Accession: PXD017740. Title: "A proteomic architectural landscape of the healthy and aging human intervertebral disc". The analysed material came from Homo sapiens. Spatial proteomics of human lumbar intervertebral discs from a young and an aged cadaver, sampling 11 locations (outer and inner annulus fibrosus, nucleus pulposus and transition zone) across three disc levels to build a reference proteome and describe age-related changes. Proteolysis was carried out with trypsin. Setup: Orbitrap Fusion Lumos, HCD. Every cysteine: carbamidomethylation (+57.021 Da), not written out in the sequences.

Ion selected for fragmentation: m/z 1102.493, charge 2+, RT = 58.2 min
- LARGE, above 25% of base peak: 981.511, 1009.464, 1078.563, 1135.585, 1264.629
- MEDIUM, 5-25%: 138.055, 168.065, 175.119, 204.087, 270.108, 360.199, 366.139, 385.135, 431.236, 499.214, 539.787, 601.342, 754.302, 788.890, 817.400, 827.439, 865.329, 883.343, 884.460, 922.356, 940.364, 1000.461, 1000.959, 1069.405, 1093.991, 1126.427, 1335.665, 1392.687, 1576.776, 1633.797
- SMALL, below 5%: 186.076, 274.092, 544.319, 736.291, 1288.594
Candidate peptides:
1. GEPGDDGPSGAEGPPGPQ(+0.98)GLAGQR (0.98)
Modifications: deamidation on Q18; Elemental formula: C90H138N28O37; Theoretical neutral mass: 2202.9778 Da
Interpreted peaks: {"175.119": "y1", "270.108": "int. PGD", "360.199": "y3", "385.135": "int. PGDD", "431.236": "y4", "499.214": "int. PSGAEG", "544.319": "y5", "601.342": "y6", "788.890": "y17^2", "817.400": "y18^2", "827.439": "y8", "884.460": "y9", "922.356": "b11-H2O", "940.364": "b11", "981.511": "y10", "1000.461": "y22-H2O^2", "1000.959": "y22-NH3^2", "1009.464": "y22^2", "1069.405": "b12", "1078.563": "y11", "1093.991": "p-NH3^2", "1126.427": "b13", "1135.585": "y12", "1264.629": "y13", "1335.665": "y14", "1392.687": "y15", "1576.776": "y17", "1633.797": "y18"}